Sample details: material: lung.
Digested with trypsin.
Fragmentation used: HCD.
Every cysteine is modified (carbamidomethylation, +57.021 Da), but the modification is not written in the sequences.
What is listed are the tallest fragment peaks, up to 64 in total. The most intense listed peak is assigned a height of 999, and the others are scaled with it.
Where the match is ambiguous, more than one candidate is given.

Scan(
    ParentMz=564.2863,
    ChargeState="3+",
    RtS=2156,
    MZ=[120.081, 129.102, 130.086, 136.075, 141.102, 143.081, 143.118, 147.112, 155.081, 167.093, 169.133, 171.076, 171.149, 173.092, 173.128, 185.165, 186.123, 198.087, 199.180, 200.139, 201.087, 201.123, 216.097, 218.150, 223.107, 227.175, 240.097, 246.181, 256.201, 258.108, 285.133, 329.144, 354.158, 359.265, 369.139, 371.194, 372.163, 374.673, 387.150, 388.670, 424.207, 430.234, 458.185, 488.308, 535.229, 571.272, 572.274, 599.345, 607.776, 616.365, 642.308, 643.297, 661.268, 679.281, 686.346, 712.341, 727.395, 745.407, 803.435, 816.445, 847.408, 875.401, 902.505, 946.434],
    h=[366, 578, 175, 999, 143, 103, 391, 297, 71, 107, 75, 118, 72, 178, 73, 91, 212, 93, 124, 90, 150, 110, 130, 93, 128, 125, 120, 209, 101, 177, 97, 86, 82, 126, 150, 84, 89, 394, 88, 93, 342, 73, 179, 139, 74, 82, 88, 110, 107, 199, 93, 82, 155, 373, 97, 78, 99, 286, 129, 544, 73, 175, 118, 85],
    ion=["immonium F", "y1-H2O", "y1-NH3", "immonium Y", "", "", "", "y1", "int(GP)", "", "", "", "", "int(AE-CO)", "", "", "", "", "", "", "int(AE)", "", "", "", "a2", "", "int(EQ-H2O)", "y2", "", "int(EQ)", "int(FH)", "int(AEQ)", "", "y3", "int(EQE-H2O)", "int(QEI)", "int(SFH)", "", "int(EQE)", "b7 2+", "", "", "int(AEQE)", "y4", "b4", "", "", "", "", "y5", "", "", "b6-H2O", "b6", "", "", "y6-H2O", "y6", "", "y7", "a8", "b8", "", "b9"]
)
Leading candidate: YSFHSGPVAEQEIVK
Estimated probability: 0.99
Runners-up: none found
Modified residues: none
Formula: C77H115N19O24
Bond coverage: 10 of 14
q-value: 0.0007
Termini: one end was not made by the enzyme
Residues the ladder does not order: Y1-H4, S5-G6